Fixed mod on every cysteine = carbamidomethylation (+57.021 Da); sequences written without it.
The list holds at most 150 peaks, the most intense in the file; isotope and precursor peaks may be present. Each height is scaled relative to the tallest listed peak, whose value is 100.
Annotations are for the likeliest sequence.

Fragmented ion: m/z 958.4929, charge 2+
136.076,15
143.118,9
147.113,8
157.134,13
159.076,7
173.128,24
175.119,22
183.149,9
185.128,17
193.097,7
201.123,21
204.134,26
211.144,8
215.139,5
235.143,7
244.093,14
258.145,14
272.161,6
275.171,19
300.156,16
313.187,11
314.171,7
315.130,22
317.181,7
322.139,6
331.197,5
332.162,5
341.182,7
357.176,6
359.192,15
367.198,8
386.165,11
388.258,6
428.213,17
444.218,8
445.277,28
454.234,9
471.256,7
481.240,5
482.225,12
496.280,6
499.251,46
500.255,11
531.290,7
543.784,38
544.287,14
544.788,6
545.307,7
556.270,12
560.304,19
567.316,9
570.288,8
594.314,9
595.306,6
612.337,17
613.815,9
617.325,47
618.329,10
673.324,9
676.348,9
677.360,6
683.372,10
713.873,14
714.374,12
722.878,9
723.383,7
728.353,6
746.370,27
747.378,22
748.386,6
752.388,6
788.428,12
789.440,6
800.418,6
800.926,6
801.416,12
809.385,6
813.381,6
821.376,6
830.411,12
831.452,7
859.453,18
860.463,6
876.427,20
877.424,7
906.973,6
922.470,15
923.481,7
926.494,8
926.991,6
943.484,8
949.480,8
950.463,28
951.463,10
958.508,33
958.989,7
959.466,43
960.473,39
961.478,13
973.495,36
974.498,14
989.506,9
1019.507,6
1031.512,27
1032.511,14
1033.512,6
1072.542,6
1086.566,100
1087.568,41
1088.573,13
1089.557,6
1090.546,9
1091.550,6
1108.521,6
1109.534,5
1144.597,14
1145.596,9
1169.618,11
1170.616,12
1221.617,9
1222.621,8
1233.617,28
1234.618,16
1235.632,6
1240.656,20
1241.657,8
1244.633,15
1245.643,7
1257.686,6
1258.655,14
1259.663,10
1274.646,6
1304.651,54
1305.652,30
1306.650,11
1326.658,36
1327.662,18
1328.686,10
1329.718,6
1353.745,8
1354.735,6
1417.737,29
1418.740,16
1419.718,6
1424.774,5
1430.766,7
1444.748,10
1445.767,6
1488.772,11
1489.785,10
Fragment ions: 147.11 y1, 204.13 y2, 275.17 y3, 388.26 y4, 445.28 y5, 560.30 y6, 617.33 y7, 746.37 y8, 859.45 y9, 973.50 y10, 1233.62 y12, 1304.65 y13, 1417.74 y14, 1488.77 y15, 185.13 b2, 300.16 b3, 428.21 b4, 499.25 b5, 612.34 b6, 683.37 b7, 830.41 b8, 943.48 b9, 1170.62 b11, 258.15 y3-NH3, 728.35 y8-H2O, 1169.62 y12-CH4SO, 1240.66 y13-CH4SO, 1353.75 y14-CH4SO, 1424.77 y15-CH4SO, 481.24 b5-H2O, 482.23 b5-NH3, 595.31 b6-NH3, 813.38 b8-NH3, 157.13 a2, 272.16 a3, 471.26 a5, 926.49 precursor-CH4SO²⁺, 949.48 precursor-H2O²⁺, 244.09 internal DQ, 313.19 internal QAL, 315.13 internal DQA, 332.16 internal LAM[Oxidation], 357.18 internal LDQ, 500.26 b5 iso1, 618.33 y7 iso1, 747.38 y8 iso1, 748.39 y8 iso2, 860.46 y9 iso1, 926.99 precursor-CH4SO²⁺ iso1, 974.50 y10 iso1, 1234.62 y12 iso1, 1235.63 y12 iso2, 1241.66 y13-CH4SO iso1, 1305.65 y13 iso1, 1306.65 y13 iso2, 1418.74 y14 iso1, 1489.79 y15 iso1
Ranked matches:
1. ALDQALAM[Oxidation]LNLEGN[Deamidated]GLAGK (confidence 0.99)
PTMs: oxidation on M8 and deamidation on N14
Calculated monoisotopic mass: 1914.9721 Da
Share of listed intensity explained: 43%
Precursor neutral mass: 1914.971 Da
Order not fixed by the main ion series: A1-L2

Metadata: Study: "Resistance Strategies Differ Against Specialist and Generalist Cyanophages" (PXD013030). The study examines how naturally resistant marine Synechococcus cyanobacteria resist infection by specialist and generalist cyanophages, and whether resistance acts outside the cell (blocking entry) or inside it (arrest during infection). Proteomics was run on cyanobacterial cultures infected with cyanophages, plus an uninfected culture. Sample conditions: organism: Synechococcus; treatment: cyanophage infection. Proteins were proteolysed with trypsin. Which instrument and fragmentation? Q Exactive and HCD.